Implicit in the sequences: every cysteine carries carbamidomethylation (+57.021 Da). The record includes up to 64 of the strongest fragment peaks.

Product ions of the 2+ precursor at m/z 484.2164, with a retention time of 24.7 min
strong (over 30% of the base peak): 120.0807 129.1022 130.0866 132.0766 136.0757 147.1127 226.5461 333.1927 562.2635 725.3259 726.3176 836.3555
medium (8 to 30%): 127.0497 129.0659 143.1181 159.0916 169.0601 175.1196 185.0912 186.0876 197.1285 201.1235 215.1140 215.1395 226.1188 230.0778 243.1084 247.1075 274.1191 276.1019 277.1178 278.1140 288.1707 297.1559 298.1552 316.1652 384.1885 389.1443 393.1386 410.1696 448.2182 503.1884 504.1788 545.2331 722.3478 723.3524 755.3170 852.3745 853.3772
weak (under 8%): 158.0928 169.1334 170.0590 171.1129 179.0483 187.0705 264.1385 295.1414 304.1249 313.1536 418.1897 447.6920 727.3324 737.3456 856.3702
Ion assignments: 129.1022 [y1-H2O], 130.0866 [y1-NH3], 136.0757 [Imm-Y], 147.1127 [y1], 158.0928 [GQ-CO internal], 159.0916 [Imm-W], 186.0876 [GQ internal], 215.1140 [a3], 230.0778 [ND internal], 243.1084 [b3], 278.1140 [YN internal], 316.1652 [y2-NH3], 333.1927 [y2], 389.1443 [b4-NH3], 393.1386 [YND internal], 418.1897 [y6-H2O(2+)], 448.2182 [y3], 503.1884 [b5-NH3], 545.2331 [y4-NH3], 562.2635 [y4], 725.3259 [y5], 836.3555 [y6-NH3], 853.3772 [y6]
Plausible peptides: {"GGQYNDWK": 0.99}
Modified residues: none; Elemental formula: C43H58N12O14; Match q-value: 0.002; Protein: Lipoprotein (Ferpe_0451, H9UAP8); Residues: 89-96; Organism: Fervidobacterium pennivorans; Observed mass: 966.418 Da

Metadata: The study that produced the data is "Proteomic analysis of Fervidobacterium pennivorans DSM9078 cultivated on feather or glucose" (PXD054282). Organism: Fervidobacterium pennivorans DSM 9078. Conditions of this sample: strain: DSM 9078; genome: CP003260. Proteolysis: trypsin. The experiment used Orbitrap Exploris 480 as its mass spectrometer.